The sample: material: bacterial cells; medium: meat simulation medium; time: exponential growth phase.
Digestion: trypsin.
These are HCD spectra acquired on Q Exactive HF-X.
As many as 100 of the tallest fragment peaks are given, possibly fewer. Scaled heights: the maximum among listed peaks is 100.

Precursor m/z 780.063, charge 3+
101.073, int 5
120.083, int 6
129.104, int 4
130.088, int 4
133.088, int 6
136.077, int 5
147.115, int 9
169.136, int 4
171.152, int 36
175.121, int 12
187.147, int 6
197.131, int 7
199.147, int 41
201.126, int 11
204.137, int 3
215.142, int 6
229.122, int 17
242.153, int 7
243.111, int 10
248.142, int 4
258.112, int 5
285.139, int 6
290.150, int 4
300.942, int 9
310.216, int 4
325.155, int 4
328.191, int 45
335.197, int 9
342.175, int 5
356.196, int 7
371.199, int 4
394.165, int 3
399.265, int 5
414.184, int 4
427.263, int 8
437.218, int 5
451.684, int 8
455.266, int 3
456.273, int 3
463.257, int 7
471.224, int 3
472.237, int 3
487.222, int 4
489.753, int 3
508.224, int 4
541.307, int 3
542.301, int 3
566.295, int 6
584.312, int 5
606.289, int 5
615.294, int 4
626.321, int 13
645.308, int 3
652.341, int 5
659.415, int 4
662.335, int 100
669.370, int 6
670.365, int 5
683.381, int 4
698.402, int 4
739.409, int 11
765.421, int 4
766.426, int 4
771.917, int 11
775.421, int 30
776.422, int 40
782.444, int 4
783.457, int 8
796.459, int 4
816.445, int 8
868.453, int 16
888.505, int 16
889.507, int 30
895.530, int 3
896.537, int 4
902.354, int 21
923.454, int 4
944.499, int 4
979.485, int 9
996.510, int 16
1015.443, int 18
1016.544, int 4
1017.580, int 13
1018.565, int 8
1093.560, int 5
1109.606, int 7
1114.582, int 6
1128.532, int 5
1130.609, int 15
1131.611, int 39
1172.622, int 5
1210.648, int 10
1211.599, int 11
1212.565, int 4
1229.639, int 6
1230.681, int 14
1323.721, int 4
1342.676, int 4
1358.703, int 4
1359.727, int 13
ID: FHEMNQDILTLQEIYQSTK
Match probability: 0.99
Modifications: none
Chemical formula: C103H160N26O34S
Matched intensity: 28%
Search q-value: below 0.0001
Source protein: Phosphotransferase (CKN69_08410, A0A2R7ZZV2)
Position in protein: 243-261
Species: Carnobacterium divergens
Neutral mass: 2337.167 Da
Order not shown by the fragments: F1-H2, M4-Q6, S17-T18
Assigned peaks: 147.115 is y1 | 335.197 is y3 | 463.257 is y4 | 626.321 is y5 | 739.409 is y6 | 868.453 is y7 | 996.510 is y8 | 1109.606 is y9 | 1210.648 is y10 | 1323.721 is y11 | 776.422 is y13^2 | 285.139 is b2 | 414.184 is b3 | 394.165 is b6^2 | 902.354 is b7 | 451.684 is b7^2 | 1015.443 is b8 | 508.224 is b8^2 | 1128.532 is b9 | 615.294 is b10^2 | 1342.676 is b11 | 129.104 is y1-H2O | 130.088 is y1-NH3 | 979.485 is y8-NH3 | 489.753 is y8-H2O^2 | 1212.565 is b10-NH3 | 606.289 is b10-H2O^2 | 371.199 is internal LQE | 471.224 is internal NQDI | 101.073 is Imm-Q | 120.083 is Imm-F | 136.077 is Imm-Y